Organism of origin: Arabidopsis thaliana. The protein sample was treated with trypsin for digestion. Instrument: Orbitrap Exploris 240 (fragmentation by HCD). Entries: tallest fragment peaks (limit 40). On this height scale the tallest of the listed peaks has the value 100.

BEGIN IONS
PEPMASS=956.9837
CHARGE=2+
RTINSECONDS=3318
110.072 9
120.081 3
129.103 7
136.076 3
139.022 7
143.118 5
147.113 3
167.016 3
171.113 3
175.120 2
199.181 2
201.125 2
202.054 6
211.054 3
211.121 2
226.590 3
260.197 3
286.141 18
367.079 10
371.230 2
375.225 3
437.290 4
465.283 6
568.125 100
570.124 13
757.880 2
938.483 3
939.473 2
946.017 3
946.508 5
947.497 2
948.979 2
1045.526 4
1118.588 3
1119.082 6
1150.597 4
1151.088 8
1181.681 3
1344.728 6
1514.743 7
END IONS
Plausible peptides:
- GIDLPSDAVVDDNNIKVE | 0.90
Modified residues: none
Elemental formula: C81H133N21O32
Calculated mass: 1911.9426 Da
Matched intensity: 15%
Bonds covered: 5 of 17
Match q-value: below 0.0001
Protein: Phosphoglycerate mutase-like protein 1 (At5g64460, Q9FGF0)
Position in protein: 265-282
Fragment matches:
y3 375.23
y9 1045.53
y14 1514.74
y14^2 757.88
b2 171.11
b3 286.14
a2 143.12